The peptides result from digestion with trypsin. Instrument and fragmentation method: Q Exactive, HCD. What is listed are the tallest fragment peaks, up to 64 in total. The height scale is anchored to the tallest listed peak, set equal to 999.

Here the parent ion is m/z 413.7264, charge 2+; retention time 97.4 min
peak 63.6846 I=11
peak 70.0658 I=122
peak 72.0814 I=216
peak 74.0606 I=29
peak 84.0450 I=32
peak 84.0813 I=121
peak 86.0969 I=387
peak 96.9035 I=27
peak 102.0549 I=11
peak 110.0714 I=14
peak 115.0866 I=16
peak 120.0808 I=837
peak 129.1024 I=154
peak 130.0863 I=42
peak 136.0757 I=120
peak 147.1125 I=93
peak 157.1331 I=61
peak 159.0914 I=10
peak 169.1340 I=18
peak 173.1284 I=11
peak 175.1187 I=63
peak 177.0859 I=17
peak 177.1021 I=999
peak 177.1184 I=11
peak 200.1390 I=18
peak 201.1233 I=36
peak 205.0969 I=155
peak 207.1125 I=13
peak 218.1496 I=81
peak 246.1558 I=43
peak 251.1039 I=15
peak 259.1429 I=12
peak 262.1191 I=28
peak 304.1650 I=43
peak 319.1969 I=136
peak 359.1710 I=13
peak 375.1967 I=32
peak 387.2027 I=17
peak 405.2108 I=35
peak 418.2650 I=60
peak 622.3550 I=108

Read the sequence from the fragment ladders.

The precursor sits at m/z 413.7264 with charge 2+, so the neutral mass is 825.438 Da.

Start at 19.018 (water plus a proton) and follow the y series from the C-terminus:
y1 147.1125: +128.0947 = K
y2 218.1496: +71.0371 = A
y3 319.1969: +101.0473 = T
y4 418.2650: +99.0681 = V
y6 622.3550: +204.0900 = possibly F + G (order not shown)
Delta (MH+ - last y): 204.09 = possibly F + G (order not shown)

From a start of one proton (1.007), the b ions read from the N-terminal end:
b2 205.0969: +204.0896 = possibly F + G (order not shown)
b3 262.1191: +57.0222 = G

The complement of y 418.2650 lies 147.07 from b 262.1191: F

These steps get as far as [204.0896]GFVTAK, leaving the gaps open.

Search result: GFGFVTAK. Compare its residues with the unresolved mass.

204.0896 Da is GF, whose residues add up to 204.090.
Its calculated mass is 825.438 Da, and the precursor gives 825.438.

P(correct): 99%
Annotation:
mz,ion
72.0814,immonium V
74.0606,immonium T
84.0813,immonium K-NH3
120.0808,immonium F
129.1024,y1-H2O
130.0863,y1-NH3
147.1125,y1
177.1021,a2
200.1390,y2-H2O
201.1233,y2-NH3
205.0969,b2
218.1496,y2
262.1191,b3
304.1650,internal GFV
319.1969,y3
405.2108,precursor-NH3++
418.2650,y4
622.3550,y6